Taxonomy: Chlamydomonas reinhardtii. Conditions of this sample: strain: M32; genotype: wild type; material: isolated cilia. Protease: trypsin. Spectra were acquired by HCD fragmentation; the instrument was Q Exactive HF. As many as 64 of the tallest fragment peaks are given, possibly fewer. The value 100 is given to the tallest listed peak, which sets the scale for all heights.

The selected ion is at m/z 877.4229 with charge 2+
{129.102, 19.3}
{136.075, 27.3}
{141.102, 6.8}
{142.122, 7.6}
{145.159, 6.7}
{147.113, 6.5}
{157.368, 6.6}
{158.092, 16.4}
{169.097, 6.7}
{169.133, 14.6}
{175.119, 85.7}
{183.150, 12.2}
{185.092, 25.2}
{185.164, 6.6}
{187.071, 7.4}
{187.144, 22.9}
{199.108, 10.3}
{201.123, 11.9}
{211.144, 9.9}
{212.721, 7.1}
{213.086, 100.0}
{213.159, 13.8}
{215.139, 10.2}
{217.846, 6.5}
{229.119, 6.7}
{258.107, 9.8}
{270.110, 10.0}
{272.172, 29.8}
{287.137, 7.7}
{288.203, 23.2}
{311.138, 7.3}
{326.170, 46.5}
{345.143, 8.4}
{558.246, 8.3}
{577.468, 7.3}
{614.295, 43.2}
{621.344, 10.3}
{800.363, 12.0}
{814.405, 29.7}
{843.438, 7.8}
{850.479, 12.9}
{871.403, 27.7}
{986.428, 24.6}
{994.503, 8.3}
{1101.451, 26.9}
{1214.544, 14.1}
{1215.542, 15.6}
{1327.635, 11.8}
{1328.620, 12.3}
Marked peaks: 175.119 = y1 | 614.295 = y4 | 800.363 = y6 | 871.403 = y7 | 986.428 = y8 | 1101.451 = y9 | 1214.544 = y10 | 1327.635 = y11 | 215.139 = b2 | 158.092 = y1-NH3 | 287.137 = y2-NH3 | 187.144 = a2 | 326.170 = int PDL | 136.075 = imm. Y | 1215.542 = y10 13C
Top candidate: LTPDLLDDAADYFER
Reliability: confident, 99%
Competing matches: n/a
Modifications: none
Monoisotopic mass: 1752.8206 Da
Precursor mass error: +6.0 ppm
Matched intensity: 45%
Backbone bonds with an ion: 9 of 14